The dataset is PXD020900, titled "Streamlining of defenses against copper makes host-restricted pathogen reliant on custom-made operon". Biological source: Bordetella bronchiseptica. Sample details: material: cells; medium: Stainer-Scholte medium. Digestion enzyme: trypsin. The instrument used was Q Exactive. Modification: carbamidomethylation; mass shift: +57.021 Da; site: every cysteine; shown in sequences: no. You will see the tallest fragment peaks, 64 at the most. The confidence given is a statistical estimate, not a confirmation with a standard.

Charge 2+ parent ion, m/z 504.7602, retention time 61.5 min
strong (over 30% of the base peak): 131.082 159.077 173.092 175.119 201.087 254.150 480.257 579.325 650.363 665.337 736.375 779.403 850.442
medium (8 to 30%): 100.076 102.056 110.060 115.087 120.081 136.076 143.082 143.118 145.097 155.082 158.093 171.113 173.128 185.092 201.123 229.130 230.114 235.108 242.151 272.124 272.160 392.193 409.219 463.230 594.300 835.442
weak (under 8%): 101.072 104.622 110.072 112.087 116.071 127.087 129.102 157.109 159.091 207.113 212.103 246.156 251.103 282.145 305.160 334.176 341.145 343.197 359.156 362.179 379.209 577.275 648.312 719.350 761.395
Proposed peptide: SAAEAVAYAR (99%)
Modifications: none; Elemental formula: C43H69N13O15; Monoisotopic mass: 1007.5036 Da; Error: +2.2 ppm; Intensity explained: 63%; Backbone bonds with an ion: 8 of 9; Protein: Aspartyl/glutamyl-tRNA(Asn/Gln) amidotransferase subunit B (gatB, Q7WEV0); Location: 166-175; Taxon: Bordetella bronchiseptica; Precursor neutral mass: 1007.506 Da; Order taken from the database: S1-A2
Fragment matches: 159.08 (b(2)) | 131.08 (a(2)) | 650.36 (y(6)) | 480.26 (y(4)) | 175.12 (y(1)) | 579.33 (y(5)) | 201.09 (int AE) | 850.44 (y(8)) | 779.40 (y(7)) | 230.11 (b(3)) | 272.12 (int AAE) | 143.12 (int AV-CO) | 171.11 (int AV) | 136.08 (Y immonium) | 409.22 (y(3)) | 102.06 (E immonium) | 158.09 (y(1)-NH3) | 115.09 (int AA-CO) | 235.11 (int AY) | 229.13 (y(2)-NH3) | 392.19 (y(3)-NH3) | 463.23 (y(4)-NH3) | 242.15 (int AVA) | 143.08 (int AA) | 207.11 (int AY-CO) | 246.16 (y(2)) | 359.16 (b(4)) | 761.40 (y(7)-H2O) | 212.10 (b(3)-H2O) | 341.15 (b(4)-H2O) | 112.09 (R-NH3 immonium) | 157.11 (y(1)-H2O) | 334.18 (int VAY)
Looks chimeric with: ATVAANTGFR/2 at m/z 504.27, with 173.09 (b(2)) | 272.16 (b(3)) | 343.20 (b(4)) | 379.21 (y(3)) | 594.30 (y(5)) | 665.34 (y(6)) | 736.38 (y(7)) | 835.44 (y(8))